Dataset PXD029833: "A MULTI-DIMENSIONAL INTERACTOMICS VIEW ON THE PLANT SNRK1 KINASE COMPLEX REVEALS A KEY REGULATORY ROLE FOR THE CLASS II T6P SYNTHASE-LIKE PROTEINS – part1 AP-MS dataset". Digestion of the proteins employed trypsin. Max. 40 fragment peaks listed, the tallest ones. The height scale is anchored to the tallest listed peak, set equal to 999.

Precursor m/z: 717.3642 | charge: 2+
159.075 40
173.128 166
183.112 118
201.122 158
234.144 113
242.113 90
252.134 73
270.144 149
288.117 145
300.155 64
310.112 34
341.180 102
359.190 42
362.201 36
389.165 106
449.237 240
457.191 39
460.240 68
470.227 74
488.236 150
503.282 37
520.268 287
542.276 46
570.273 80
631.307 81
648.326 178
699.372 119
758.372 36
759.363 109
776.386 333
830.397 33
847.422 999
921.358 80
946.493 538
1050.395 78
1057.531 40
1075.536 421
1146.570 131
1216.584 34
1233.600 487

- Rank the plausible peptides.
  * VTSAEVAQQASQSK (99%)

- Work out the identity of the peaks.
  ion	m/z
int(SA)	159.075
a2	173.128
b2-H2O	183.112
b2	201.122
y2	234.144
b3-H2O	270.144
int(SAE)	288.117
int(AEV)	300.155
b4-H2O	341.180
b4	359.190
y3	362.201
int(TSAE)	389.165
y4	449.237
a5	460.240
b5-H2O	470.227
b5	488.236
y5	520.268
y6-NH3	631.307
y6	648.326
y7-H2O	758.372
y7-NH3	759.363
y7	776.386
y8-NH3	830.397
y8	847.422
y9	946.493
y10-H2O	1057.531
y10	1075.536
y11	1146.570
y12-NH3	1216.584
y12	1233.600

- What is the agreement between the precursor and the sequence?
  The calculated value is m/z 717.3652, and the resulting error is -1.4 ppm.

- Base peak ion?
  Peak at m/z 847.422, assigned y8: the last 8 residues (AQQASQSK), charge 1+.

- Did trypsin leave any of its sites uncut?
  No site was missed.